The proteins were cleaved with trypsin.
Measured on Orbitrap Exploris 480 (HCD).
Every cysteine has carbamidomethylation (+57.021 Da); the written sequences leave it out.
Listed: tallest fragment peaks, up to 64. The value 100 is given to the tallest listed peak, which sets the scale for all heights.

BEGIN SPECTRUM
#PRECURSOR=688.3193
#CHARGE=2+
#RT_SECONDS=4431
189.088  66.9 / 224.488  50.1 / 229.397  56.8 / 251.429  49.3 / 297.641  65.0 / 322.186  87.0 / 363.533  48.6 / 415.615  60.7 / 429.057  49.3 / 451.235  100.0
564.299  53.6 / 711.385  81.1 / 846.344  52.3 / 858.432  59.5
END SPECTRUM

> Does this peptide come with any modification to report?
Yes. Reportable: oxidation on M6.

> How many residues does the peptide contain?
Residue count: 11.

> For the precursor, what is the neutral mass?
1374.624 Da; that is (m/z − 1.00728) times 2.

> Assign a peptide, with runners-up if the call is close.
STSNQM[Oxidation]FLEFR
Certainty: secure

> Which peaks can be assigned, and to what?
b2	189.088
y2	322.186
y3	451.235
y5	711.385
y6	858.432

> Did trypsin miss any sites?
It has none.